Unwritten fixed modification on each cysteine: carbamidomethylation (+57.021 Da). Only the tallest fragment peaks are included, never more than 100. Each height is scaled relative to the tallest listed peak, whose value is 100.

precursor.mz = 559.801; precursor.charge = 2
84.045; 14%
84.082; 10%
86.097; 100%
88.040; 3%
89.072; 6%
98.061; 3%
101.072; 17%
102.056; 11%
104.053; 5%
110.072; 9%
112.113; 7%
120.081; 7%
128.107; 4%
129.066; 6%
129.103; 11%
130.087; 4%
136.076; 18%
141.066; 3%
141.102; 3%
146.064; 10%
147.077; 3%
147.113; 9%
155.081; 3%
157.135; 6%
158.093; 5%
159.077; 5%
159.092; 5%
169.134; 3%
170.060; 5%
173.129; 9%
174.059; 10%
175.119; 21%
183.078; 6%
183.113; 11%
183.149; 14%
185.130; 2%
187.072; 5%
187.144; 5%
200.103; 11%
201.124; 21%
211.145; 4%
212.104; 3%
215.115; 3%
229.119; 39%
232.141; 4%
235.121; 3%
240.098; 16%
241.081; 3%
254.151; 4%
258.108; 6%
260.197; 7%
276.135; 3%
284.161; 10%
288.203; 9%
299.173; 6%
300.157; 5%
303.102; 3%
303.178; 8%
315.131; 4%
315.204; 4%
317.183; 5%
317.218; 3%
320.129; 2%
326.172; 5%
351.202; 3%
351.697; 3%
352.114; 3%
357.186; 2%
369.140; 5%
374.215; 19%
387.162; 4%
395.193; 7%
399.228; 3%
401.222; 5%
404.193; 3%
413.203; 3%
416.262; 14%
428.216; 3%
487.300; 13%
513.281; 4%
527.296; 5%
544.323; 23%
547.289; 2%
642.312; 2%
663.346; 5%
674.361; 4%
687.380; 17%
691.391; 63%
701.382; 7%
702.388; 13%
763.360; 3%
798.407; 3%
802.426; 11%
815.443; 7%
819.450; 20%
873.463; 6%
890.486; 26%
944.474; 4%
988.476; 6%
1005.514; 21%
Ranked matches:
1. LDAQFQQLR, 99%
PTMs: none | Share of listed intensity explained: 51% | Bond coverage: 8 of 8 | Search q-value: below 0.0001 | Measured neutral mass: 1117.587 Da | Stretches of unproven order: none
Annotated peaks: y1 at 175.119 | y2 at 288.203 | y3 at 416.262 | y4 at 544.323 | y5 at 691.391 | y6 at 819.450 | y7 at 890.486 | y8 at 1005.514 | b2 at 229.119 | b3 at 300.157 | b4 at 428.216 | y1-NH3 at 158.093 | y4-NH3 at 527.296 | y5-NH3 at 674.361 | y6-NH3 at 802.426 | y7-NH3 at 873.463 | a2 at 201.124 | int. DA-CO at 159.077 | int. DA at 187.072 | int. AQ at 200.103 | int. QF at 276.135 | int. DAQ at 315.131 | int. QFQ at 404.193 | imm Q-NH3 at 84.045 | imm L/I at 86.097 | imm D at 88.040 | imm Q at 101.072 | imm F at 120.081

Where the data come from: The sample was sourced from Fusarium graminearum. Sample conditions: extract: stress granule-enriched fraction. Digestion: trypsin. Acquisition instrument: Q Exactive.